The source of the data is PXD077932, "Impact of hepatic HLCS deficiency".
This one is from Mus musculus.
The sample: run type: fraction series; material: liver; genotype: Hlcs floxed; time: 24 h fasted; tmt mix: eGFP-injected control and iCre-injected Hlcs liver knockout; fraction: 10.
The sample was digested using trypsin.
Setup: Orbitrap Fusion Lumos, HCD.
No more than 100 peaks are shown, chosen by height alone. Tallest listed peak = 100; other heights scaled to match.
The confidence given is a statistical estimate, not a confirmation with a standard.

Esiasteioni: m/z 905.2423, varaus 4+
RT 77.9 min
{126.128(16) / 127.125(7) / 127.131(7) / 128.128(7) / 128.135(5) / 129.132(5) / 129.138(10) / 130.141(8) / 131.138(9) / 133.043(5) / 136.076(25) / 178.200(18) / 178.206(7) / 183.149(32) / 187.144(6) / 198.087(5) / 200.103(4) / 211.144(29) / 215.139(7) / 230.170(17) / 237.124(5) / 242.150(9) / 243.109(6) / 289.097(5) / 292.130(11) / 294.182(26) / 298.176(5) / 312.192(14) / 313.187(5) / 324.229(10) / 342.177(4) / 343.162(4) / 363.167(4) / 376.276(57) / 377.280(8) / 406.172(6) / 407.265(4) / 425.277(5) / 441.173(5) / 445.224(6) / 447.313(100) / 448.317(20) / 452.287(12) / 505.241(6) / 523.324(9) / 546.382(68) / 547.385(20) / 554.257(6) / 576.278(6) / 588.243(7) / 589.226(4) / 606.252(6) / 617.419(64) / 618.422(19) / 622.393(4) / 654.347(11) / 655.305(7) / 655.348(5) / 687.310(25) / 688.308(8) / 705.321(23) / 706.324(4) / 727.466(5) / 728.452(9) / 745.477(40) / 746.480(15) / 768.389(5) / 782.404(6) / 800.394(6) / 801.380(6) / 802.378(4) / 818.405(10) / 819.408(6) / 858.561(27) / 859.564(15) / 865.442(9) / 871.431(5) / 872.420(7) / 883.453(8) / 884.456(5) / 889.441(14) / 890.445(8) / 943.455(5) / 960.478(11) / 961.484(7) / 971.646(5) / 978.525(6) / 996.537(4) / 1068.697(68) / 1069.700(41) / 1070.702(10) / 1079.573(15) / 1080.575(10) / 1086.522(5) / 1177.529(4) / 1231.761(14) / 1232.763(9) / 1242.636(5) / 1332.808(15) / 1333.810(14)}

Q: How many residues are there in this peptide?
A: Peptide length = 32 residues.

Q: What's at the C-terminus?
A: Residue: lysine (K).

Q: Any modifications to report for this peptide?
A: The answer is yes: carbamidomethylation on C11 and a TMT 6/10/11-plex tag on K32.

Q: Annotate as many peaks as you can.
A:
ion	m/z
reporter ion	126.128
reporter ion	127.125
reporter ion	127.131
reporter ion	128.128
reporter ion	128.135
reporter ion	129.132
reporter ion	129.138
reporter ion	130.141
reporter ion	131.138
immonium C(cam)	133.043
immonium Y	136.076
int(IP-CO)	183.149
int(LT-CO)	187.144
int(QA)	200.103
int(IP)	211.144
int(LT)	215.139
whole tag	230.170
int(LQ)	242.150
int(QN)	243.109
int(AGC(cam))	289.097
int(YQ)	292.130
int(PLT-H2O)	294.182
int(PLT)	312.192
int(LQA)	313.187
int(IPL)	324.229
int(QNV)	342.177
int(LGGD)	343.162
int(AYQ)	363.167
y1	376.276
y1 iso1	377.280
int(YQN)	406.172
int(IPLT)	425.277
y2	447.313
y2 iso1	448.317
int(PILQ)	452.287
int(YQNV)	505.241
int(PILQA)	523.324
y3	546.382
y3 iso1	547.385
b5-H2O	588.243
b5-NH3	589.226
b5	606.252
y4	617.419
y4 iso1	618.422
int(PILQAV)	622.393
b6-H2O	687.310
b6-H2O iso1	688.308
b6	705.321
b6 iso1	706.324
y5-NH3	728.452
y5	745.477
y5 iso1	746.480
b7-H2O	800.394
b7-NH3	801.380
b7-NH3 iso1	802.378
b7	818.405
b7 iso1	819.408
y6	858.561
y6 iso1	859.564
b8-H2O	871.431
b8-NH3	872.420
b8	889.441
b8 iso1	890.445
b9-NH3	943.455
b9	960.478
b9 iso1	961.484
y7	971.646
y8	1068.697
y8 iso1	1069.700
y8 iso2	1070.702
b11	1177.529
y9	1231.761
y9 iso1	1232.763
y10	1332.808
y10 iso1	1333.810

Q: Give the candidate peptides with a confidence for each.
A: EAYQNVLAAGC(cam)IPLTLGGDQTITYPILQAVAK(tmt)
ID confidence: 99%

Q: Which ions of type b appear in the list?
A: b5, b6, b7, b8, b9 and b11.

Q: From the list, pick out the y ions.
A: y1, y2, y3, y4, y5, y6, y7, y8, y9 and y10.